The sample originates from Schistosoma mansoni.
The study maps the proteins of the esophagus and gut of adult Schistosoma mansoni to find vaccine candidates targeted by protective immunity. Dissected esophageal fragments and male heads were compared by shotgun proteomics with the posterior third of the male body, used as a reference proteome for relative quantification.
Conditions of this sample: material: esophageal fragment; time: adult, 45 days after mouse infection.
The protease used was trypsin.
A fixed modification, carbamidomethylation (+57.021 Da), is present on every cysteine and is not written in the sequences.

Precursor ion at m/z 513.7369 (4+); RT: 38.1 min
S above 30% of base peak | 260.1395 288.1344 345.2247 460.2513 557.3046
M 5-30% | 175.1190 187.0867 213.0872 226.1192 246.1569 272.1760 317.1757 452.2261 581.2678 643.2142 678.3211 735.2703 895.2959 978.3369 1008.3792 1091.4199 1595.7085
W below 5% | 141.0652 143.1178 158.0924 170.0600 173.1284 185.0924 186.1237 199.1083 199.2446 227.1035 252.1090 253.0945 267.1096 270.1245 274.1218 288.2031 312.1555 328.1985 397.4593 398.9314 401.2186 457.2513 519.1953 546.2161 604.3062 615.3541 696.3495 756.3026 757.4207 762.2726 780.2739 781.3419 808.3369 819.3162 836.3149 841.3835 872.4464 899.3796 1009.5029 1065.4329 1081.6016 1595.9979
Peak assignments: 175.1190 = y1 +R, 246.1569 = y2 +A, 345.2247 = y3 +V, 460.2513 = y4 +D, 557.3046 = y5 +P, 757.4207 = y7 +TV, 872.4464 = y8 +D, 1009.5029 = y9 +H, 288.1344 = b2 +TW, 401.2186 = b3 +I, 158.0924 = y1-NH3, 328.1985 = y3-NH3, 270.1245 = b2-H2O, 260.1395 = a2, 185.0924 = internal-PD-CO, 213.0872 = internal-PD, 253.0945 = internal-HD, 267.1096 = internal-EH, 274.1218 = internal-IC, 312.1555 = internal-VPD, 519.1953 = internal-HEHD
Proposed sequence: TWICSEHEHDTVPDVAR (prob. 99%)
Modifications: only the fixed ones | Chemical formula: C87H130N26O30S | Mass error: +0.9 ppm | Matched intensity: 62% | Bonds covered: 10 of 16 | Protein match: phosphoenolpyruvate carboxykinase (GTP) (G4V721) | Residues: 93-109 | Organism: Schistosoma mansoni | Measured neutral mass: 2050.918 Da
Apparently also in the isolation window: MLNHSLYPENYR/3 at m/z 512.91, with 452.2261 = y3, 581.2678 = y4, 678.3211 = y5, 696.3495 = b6, 841.3835 = y6